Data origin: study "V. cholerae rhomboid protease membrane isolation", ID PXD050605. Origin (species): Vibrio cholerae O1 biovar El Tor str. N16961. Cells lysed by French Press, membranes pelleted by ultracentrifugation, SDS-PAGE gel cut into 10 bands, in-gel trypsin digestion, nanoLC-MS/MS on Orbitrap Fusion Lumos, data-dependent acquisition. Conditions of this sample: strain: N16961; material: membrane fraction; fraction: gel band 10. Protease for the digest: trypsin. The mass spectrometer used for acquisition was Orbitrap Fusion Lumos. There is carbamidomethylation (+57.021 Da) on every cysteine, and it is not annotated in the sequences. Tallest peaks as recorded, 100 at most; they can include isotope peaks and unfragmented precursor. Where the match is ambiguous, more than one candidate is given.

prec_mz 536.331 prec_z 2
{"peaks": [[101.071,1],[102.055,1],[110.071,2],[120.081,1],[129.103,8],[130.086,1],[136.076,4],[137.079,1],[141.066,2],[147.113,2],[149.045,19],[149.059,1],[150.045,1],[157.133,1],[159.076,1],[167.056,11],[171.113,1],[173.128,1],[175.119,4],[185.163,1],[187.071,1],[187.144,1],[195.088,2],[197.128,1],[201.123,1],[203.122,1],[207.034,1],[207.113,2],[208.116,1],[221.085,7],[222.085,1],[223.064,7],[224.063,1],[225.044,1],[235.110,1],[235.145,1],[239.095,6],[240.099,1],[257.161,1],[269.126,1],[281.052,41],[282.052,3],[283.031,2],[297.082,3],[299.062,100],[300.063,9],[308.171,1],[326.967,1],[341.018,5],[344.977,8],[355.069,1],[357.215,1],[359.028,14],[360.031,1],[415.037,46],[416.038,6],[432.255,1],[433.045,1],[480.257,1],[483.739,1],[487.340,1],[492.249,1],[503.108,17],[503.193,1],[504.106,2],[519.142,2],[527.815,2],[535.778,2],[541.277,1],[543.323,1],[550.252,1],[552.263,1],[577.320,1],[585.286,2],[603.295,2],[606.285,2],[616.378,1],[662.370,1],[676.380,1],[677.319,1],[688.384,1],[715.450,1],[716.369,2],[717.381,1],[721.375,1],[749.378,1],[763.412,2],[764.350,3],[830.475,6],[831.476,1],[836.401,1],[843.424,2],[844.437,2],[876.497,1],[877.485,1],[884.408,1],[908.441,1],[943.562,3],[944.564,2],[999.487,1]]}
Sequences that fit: {"KLDVEALKR": "90%"}
Modified residues: none; Theoretical neutral mass: 1070.6448 Da; Intensity explained: 6%; Backbone bonds with an ion: 6 of 8; Neutral mass: 1070.647 Da
Explained peaks: y(7) = 830.475, y(1) = 175.119, y(8) = 943.562, y(8) isotope = 944.564, prec-NH3++ = 527.815, y(7) isotope = 831.476, b(3) = 357.215, y(6) = 715.450, y(5) = 616.378, y(4) = 487.340, Imm-E = 102.055
Probably mixed in: MRDLSLQSANGSNSK (3+), giving y(1) = 147.113, b(5) = 603.295, y(6) = 606.285, y(7) = 677.319, b(7) = 844.437